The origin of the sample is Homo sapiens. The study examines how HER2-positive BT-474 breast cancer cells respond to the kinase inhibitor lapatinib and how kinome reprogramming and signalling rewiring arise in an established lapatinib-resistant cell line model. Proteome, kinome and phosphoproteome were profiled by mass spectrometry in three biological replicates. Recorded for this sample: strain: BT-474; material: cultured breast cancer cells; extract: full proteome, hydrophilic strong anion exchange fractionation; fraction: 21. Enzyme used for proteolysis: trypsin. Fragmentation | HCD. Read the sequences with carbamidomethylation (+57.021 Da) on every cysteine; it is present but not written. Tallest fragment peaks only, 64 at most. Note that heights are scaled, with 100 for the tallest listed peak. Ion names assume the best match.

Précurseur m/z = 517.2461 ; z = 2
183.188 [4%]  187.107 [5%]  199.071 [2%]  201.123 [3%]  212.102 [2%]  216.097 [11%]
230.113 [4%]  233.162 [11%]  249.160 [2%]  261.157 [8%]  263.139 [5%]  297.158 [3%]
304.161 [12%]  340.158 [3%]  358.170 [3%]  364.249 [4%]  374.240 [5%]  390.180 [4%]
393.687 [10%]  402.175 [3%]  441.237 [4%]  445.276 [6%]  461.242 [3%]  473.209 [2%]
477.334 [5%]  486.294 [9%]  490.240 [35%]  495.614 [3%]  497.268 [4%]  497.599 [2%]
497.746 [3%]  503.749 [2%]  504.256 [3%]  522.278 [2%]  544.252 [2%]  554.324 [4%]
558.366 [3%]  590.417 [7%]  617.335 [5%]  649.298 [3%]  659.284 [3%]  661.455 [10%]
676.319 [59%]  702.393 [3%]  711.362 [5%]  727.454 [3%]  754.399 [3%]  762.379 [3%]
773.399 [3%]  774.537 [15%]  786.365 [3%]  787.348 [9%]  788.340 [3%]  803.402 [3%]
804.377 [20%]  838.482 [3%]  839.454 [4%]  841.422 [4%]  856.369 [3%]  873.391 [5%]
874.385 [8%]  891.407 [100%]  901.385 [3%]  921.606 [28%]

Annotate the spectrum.
304.161 [y(2)]; 490.240 [y(3)]; 676.319 [y(4)]; 804.377 [y(5)]; 891.407 [y(6)]; 230.113 [b(2)]; 358.170 [b(3)]; 544.252 [b(4)]; 473.209 [y(3)-17]; 786.365 [y(5)-18]; 787.348 [y(5)-17]; 393.687 [y(5)-18^2+]; 873.391 [y(6)-18]; 874.385 [y(6)-17]; 212.102 [b(2)-18]; 340.158 [b(3)-18]; 216.097 [int SQ]; 402.175 [int SQW]

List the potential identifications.
[Carbamyl]-VSQWWER
How sure: 0.99

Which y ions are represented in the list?
y2, y3, y4, y5 and y6.